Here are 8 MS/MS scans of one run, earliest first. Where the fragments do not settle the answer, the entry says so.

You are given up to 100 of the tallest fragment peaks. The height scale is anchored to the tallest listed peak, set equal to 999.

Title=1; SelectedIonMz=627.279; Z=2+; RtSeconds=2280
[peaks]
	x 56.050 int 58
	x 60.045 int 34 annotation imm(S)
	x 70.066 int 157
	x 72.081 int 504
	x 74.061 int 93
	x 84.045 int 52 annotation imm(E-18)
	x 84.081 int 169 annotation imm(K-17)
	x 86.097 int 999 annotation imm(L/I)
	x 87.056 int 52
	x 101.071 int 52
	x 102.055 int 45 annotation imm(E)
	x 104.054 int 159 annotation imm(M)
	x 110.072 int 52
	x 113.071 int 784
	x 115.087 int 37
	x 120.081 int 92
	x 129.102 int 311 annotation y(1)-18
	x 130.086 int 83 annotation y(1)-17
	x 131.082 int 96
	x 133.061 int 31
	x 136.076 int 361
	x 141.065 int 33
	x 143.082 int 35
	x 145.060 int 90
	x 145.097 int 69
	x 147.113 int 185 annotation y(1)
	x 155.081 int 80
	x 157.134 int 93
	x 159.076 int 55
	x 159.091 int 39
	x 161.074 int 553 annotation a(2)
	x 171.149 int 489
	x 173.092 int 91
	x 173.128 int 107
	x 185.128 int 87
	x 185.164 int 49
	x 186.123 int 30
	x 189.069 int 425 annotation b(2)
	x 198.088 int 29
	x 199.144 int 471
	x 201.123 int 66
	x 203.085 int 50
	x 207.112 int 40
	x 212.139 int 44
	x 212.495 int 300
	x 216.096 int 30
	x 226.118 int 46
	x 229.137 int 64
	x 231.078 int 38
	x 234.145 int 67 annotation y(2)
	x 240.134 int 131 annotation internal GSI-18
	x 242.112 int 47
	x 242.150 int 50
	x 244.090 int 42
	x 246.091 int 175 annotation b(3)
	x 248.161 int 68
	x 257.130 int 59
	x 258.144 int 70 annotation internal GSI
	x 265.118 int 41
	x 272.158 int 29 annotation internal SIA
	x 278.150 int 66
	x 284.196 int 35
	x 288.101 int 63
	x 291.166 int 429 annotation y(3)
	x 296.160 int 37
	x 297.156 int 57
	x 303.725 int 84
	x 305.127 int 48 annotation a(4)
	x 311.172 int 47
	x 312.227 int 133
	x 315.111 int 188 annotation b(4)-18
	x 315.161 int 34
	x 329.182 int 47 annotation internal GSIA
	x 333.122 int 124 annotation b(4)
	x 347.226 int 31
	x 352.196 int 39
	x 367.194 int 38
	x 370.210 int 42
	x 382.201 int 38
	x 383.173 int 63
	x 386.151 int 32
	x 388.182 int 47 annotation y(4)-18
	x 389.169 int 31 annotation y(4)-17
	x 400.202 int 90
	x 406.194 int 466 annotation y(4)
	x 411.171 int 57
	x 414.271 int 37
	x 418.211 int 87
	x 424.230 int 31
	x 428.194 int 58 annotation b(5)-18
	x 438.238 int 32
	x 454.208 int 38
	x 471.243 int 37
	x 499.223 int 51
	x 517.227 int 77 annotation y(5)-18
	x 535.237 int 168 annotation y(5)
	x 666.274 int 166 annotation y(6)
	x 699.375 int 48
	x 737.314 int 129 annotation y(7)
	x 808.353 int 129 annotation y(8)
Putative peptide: GMGSIAAMEN(+0.98)GSK (firm, 99%)

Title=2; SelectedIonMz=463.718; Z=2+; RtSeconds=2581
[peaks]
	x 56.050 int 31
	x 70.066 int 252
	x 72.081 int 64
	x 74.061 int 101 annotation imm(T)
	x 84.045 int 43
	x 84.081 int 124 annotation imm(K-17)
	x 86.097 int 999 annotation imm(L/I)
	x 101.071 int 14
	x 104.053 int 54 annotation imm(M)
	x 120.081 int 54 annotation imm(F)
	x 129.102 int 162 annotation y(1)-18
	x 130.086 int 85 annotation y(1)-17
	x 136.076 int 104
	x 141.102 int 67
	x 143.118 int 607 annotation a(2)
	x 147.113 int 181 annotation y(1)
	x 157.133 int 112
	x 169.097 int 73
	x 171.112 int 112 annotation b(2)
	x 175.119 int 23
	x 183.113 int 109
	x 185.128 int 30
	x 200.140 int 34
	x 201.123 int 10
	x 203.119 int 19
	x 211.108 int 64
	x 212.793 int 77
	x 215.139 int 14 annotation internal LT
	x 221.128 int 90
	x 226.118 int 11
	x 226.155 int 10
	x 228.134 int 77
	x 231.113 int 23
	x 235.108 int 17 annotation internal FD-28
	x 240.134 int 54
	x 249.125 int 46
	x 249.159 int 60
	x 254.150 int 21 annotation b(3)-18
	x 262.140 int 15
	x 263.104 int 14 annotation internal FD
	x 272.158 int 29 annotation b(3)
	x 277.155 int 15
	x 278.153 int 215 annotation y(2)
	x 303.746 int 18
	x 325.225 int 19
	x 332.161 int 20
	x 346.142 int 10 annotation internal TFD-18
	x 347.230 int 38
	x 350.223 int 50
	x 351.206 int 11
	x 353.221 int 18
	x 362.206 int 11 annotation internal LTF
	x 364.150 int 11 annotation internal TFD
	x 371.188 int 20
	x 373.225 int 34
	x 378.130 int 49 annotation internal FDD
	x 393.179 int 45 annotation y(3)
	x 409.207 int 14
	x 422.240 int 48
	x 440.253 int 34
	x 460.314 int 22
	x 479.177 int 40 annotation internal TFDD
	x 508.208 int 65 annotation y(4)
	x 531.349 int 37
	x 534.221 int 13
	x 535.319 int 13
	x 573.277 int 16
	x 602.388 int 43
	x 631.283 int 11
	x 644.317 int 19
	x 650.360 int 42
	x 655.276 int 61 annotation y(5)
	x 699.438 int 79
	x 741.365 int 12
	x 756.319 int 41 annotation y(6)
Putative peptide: GLTFDDMK (firm, 99%)

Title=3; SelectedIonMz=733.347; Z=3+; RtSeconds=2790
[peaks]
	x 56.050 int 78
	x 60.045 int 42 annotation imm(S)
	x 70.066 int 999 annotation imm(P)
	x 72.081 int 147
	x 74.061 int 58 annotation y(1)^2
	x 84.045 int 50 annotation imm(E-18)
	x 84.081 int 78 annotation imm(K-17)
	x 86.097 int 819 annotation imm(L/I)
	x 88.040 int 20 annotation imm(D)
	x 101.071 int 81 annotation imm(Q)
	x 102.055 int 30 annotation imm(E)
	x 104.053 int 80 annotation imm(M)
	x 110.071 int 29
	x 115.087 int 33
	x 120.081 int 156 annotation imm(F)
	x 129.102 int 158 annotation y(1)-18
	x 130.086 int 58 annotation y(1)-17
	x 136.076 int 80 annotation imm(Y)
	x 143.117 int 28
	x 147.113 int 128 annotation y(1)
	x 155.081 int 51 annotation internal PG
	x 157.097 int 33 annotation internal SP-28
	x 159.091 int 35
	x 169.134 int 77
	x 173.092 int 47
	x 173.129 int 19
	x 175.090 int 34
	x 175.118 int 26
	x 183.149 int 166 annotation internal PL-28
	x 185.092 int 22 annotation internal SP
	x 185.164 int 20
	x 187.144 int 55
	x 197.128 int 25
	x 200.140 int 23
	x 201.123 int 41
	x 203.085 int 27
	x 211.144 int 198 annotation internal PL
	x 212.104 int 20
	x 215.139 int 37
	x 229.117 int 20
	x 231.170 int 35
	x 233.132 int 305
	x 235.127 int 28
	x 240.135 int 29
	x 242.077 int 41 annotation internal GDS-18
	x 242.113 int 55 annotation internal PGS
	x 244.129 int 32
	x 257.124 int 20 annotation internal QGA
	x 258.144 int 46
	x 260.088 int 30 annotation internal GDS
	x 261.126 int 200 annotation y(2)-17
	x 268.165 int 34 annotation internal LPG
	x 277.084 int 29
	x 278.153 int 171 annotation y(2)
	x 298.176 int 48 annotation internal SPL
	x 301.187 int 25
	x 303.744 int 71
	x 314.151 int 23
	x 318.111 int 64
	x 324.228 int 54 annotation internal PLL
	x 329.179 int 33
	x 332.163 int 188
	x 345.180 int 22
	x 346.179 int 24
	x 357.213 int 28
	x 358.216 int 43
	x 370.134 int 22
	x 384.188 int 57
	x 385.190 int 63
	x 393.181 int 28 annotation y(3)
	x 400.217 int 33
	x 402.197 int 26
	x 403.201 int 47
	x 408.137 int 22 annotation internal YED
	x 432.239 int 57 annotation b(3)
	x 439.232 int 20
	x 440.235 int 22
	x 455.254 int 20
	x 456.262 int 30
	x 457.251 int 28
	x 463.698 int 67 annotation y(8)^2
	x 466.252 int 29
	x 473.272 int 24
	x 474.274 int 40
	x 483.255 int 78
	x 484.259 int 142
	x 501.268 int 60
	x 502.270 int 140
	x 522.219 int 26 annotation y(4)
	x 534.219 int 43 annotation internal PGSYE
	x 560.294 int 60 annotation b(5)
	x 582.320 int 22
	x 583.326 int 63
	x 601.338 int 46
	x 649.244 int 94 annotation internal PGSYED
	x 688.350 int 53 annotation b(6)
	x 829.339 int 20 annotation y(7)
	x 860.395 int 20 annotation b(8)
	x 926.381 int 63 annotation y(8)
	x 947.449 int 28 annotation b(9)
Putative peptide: RFQGAQGDSPLLPGSYEDMK isolated at M+2 (good, 85%)

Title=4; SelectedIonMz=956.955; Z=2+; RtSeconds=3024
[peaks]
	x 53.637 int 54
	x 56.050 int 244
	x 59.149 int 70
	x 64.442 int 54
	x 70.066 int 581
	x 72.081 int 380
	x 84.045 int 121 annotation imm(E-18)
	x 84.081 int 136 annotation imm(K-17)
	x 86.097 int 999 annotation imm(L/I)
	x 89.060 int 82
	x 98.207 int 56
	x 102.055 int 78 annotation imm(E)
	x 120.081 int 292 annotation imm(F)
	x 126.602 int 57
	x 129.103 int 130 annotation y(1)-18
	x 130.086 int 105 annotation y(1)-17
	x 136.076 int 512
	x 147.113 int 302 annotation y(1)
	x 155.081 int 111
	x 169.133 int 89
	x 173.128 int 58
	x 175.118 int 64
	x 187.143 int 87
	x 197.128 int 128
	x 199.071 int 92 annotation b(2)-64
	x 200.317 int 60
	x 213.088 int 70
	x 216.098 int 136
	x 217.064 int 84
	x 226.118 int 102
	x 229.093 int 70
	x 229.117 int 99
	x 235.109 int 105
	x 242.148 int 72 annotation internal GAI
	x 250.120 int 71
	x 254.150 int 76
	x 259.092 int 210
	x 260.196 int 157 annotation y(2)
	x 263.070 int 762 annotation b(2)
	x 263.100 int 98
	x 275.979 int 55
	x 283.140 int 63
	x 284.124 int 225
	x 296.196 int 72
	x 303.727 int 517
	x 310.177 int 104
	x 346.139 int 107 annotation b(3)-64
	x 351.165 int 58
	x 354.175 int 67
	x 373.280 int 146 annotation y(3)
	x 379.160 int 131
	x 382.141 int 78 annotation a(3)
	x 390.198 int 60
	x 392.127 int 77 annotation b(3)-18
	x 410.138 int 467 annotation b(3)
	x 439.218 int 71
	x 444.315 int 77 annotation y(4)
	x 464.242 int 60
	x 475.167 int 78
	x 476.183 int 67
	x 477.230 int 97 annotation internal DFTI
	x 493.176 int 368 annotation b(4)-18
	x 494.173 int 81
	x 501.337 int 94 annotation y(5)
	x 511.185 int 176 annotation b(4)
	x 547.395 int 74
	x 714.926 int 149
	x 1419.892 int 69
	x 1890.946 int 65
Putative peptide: M(+15.99)DFTIDETQDQAGAIIK isolated at M+1 (firm, 99%)

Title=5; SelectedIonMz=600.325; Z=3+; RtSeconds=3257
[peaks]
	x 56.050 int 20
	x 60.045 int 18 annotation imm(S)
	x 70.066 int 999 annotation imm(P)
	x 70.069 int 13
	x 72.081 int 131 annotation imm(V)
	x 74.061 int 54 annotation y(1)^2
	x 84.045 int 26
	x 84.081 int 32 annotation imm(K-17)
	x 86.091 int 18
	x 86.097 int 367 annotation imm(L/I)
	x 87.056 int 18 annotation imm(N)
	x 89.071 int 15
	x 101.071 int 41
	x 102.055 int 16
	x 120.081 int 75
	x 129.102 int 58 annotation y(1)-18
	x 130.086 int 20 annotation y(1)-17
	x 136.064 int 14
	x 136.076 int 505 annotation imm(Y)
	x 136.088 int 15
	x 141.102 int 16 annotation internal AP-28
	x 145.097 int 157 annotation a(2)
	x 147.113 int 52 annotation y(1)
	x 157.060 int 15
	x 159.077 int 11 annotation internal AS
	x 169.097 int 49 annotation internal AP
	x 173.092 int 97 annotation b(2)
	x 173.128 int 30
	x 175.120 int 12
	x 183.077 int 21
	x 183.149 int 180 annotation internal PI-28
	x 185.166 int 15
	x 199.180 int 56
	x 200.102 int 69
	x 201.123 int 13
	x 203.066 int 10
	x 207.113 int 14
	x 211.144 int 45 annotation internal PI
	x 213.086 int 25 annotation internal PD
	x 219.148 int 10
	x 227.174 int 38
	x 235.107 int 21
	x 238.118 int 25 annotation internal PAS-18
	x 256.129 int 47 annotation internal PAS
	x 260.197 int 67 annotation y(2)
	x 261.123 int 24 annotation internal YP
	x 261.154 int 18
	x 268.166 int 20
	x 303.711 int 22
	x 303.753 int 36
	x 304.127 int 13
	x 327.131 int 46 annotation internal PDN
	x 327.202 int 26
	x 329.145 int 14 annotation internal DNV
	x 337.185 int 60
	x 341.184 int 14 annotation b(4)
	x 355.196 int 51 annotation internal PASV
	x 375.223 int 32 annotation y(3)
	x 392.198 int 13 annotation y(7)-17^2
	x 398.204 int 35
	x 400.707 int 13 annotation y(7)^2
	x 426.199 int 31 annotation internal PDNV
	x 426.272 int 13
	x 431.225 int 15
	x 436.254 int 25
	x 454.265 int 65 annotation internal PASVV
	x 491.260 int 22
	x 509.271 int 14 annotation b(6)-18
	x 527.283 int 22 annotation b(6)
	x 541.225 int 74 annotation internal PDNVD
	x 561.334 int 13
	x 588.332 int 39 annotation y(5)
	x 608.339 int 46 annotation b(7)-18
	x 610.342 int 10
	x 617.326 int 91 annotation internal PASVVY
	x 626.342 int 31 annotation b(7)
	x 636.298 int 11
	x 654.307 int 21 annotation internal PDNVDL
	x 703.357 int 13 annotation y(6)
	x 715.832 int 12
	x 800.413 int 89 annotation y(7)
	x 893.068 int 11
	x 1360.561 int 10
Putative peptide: TAPASVVYPIPDNVDLK (firm, 99%)

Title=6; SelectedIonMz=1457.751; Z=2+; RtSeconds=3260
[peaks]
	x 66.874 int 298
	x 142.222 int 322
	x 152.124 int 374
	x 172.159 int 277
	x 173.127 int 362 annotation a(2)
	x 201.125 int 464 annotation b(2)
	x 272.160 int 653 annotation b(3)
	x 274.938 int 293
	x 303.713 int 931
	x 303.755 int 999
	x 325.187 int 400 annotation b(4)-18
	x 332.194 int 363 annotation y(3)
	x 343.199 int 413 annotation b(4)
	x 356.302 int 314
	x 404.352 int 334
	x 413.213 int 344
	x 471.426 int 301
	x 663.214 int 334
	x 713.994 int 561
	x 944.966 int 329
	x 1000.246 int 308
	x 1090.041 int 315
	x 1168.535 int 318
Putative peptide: TVAAVTADQNN(+0.98)GLTAISNQQVAATLQNAK isolated at M+1 (speculative, 35%); alternatively TVAAVTADQNNGLTAISN(+0.98)QQVAATLQNAK isolated at M+1 (speculative, 5%); alternatively TVAAVTADQN(+0.98)NGLTAISNQQVAATLQNAK isolated at M+1 (speculative, 5%)

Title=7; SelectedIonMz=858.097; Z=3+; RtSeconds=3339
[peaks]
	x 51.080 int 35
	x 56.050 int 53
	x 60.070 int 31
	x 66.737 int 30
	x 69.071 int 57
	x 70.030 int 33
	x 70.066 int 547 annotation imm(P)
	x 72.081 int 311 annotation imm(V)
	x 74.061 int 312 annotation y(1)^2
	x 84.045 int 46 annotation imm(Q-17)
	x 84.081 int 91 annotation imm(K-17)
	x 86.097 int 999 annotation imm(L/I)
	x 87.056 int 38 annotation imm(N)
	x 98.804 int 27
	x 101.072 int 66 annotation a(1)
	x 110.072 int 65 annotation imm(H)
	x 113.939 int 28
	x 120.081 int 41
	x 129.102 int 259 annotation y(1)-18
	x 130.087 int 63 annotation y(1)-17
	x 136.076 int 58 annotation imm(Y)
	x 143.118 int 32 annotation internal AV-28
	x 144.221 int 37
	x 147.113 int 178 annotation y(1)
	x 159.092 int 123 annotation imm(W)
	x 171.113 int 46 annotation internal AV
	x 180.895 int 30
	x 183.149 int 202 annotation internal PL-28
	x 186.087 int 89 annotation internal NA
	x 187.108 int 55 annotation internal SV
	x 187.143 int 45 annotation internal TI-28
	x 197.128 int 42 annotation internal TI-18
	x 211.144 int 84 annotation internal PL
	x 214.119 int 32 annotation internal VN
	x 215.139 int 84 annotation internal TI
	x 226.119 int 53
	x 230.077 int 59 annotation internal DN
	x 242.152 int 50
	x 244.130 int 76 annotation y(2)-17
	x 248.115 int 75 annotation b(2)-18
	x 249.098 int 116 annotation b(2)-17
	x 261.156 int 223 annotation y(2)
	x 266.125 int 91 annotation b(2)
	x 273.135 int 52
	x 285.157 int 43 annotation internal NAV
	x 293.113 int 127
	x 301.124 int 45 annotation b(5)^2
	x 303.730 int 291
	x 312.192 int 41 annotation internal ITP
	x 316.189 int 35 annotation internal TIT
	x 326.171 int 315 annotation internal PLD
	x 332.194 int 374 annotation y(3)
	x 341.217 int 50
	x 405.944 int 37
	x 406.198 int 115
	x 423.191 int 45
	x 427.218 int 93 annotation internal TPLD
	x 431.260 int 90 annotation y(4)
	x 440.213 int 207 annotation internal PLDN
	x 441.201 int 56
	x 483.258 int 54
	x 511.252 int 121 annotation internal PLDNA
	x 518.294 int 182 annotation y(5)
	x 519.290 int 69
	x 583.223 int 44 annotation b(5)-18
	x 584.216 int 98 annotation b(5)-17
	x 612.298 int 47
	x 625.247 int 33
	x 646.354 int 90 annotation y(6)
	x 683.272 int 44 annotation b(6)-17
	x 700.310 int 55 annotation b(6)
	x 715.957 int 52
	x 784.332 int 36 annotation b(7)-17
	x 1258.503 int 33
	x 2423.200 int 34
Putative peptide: QHGYDVTITPLDNAVNWQSVANK isolated at M+2 (good, 90%)

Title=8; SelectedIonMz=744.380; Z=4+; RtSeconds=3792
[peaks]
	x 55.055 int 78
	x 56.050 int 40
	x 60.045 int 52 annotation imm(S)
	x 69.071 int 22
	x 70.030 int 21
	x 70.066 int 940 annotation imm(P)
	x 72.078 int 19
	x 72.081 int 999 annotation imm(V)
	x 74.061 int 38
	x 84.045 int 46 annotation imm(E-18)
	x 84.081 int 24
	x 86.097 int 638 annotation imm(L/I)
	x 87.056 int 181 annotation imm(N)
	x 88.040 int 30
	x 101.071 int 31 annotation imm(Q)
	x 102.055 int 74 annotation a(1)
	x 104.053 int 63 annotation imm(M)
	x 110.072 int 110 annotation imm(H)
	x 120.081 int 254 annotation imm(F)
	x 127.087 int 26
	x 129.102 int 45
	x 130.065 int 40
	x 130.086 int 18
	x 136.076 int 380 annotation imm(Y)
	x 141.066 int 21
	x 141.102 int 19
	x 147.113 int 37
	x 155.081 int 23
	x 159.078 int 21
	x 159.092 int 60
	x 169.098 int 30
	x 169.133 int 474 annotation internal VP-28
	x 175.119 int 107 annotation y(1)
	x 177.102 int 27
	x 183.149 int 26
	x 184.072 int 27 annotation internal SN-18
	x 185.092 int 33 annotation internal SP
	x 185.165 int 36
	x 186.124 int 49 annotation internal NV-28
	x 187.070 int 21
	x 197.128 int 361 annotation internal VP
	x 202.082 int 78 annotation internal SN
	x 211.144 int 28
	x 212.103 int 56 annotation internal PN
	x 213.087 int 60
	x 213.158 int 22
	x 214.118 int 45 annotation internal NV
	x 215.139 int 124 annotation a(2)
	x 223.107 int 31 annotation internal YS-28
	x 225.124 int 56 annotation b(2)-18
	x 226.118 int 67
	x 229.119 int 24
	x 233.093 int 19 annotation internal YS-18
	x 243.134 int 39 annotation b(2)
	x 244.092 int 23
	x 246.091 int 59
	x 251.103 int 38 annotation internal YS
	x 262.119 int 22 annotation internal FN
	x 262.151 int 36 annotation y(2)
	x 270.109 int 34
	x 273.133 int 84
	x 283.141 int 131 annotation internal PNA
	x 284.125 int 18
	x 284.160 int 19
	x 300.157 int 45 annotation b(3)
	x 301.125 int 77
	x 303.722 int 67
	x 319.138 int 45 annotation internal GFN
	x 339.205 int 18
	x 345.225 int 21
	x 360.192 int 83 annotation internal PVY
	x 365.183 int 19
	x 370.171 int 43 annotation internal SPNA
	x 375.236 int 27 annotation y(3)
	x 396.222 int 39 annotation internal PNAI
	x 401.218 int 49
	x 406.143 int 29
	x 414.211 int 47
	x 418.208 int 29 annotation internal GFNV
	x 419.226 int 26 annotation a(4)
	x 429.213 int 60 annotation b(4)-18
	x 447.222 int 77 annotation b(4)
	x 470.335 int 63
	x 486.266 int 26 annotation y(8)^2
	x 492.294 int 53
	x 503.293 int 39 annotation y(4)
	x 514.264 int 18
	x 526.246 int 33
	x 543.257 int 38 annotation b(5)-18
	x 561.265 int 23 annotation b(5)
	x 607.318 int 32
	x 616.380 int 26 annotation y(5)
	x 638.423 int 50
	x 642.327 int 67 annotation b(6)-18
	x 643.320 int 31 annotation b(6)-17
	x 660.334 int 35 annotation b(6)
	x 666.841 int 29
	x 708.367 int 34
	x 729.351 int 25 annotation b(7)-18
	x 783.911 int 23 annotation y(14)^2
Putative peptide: ELGFNVSNVPVYSPNAIAEHSMIQLSR isolated at M+2 (good, 85%)

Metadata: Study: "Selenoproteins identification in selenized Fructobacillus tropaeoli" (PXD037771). Source species: Fructobacillus tropaeoli. Recorded for this sample: strain: CRL 2034; material: cell-free extract; medium: MRSf; time: 24 h growth; extract: size-exclusion chromatography selenium peak fraction, trypsin digest. Protease used: trypsin. Measured on Q Exactive HF (HCD).